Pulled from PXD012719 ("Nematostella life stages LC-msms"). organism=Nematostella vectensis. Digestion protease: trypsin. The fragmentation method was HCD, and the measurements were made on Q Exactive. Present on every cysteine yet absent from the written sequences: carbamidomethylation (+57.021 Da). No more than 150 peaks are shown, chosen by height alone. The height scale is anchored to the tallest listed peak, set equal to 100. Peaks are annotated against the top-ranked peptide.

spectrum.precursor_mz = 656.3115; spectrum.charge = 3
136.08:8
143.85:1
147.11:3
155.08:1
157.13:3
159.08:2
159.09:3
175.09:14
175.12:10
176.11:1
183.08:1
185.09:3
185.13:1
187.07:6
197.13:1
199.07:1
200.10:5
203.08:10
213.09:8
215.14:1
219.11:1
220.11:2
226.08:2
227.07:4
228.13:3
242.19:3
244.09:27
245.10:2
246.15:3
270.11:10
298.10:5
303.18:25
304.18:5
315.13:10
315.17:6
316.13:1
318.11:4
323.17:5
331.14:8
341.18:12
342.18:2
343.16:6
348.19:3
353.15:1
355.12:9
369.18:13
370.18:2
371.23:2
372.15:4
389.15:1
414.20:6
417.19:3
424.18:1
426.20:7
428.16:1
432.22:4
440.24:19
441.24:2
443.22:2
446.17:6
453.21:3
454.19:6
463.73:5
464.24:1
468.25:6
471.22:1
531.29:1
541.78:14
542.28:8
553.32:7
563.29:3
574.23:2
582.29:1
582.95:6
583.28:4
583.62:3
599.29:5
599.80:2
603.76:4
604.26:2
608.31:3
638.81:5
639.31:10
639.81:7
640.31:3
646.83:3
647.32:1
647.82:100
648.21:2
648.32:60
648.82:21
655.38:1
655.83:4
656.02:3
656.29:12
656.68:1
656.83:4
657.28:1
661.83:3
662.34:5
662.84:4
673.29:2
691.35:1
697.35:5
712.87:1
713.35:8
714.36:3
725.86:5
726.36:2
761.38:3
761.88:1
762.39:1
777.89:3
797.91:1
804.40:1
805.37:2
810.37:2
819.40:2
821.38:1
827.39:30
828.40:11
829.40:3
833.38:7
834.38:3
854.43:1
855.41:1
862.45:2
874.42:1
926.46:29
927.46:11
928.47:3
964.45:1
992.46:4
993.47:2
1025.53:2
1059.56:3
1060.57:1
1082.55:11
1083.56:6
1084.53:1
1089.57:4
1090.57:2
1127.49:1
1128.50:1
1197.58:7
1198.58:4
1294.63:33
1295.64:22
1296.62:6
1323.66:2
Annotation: 175.12 is y1 +R; 246.15 is y2 +A; 303.18 is y3 +G; 440.24 is y4 +H; 553.32 is y5 +I; 713.35 is y6 +C; 827.39 is y7 +N; 414.20 is y7++; 926.46 is y8 +V; 463.73 is y8++; 1025.53 is y9 +V; 1082.55 is y10 +G; 541.78 is y10++; 1197.58 is y11 +D; 599.29 is y11++; 1294.63 is y12 +P; 647.82 is y12++; 697.35 is y13++ +V; 725.86 is y14++ +G; 761.38 is y15++ +A; 203.08 is b2 +MA; 331.14 is b3 +Q; 446.17 is b4 +D; 574.23 is b6 +AG; 673.29 is b7 +V; 810.37 is y7-NH3; 638.81 is y12-H2O++; 639.31 is y12-NH3++; 874.42 is y17-NH3++; 428.16 is b4-H2O; 175.09 is a2; 159.08 is internal-DA-CO; 185.09 is internal-PD-CO; 187.07 is internal-DA; 197.13 is internal-VP; 200.10 is internal-AQ; 213.09 is internal-PD; 228.13 is internal-AGV; 244.09 is internal-QD; 270.11 is internal-PDG; 315.13 is internal-AQD; 343.16 is internal-DAGV; 369.18 is internal-GVPD; 372.15 is internal-QDAG; 468.25 is internal-PDGVV; 582.29 is internal-PDGVVN; 245.10 is internal-QD M+1; 304.18 is y3 M+1; 316.13 is internal-AQD M+1; 370.18 is internal-GVPD M+1; 441.24 is y4 M+1; 464.24 is y8++ M+1; 542.28 is y10++ M+1; 599.80 is y11++ M+1; 639.81 is y12-NH3++ M+1; 640.31 is y12-NH3++ M+2; 648.32 is y12++ M+1; 648.82 is y12++ M+2; 714.36 is y6 M+1; 726.36 is y14++ M+1; 761.88 is y15++ M+1; 828.40 is y7 M+1; 829.40 is y7 M+2; 927.46 is y8 M+1; 928.47 is y8 M+2; 1083.56 is y10 M+1; 1198.58 is y11 M+1; 1295.64 is y12 M+1
Ranking:
- MAQDAGVPDGVVNCIHGAR [99%]
Modified residues: only the fixed ones | Molecular formula: C80H131N27O27S2 | Monoisotopic mass: 1965.9149 Da | Precursor error: -1.1 ppm | Intensity explained: 73% | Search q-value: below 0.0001 | Taxon: Nematostella vectensis | Stretches of unproven order: M1-A2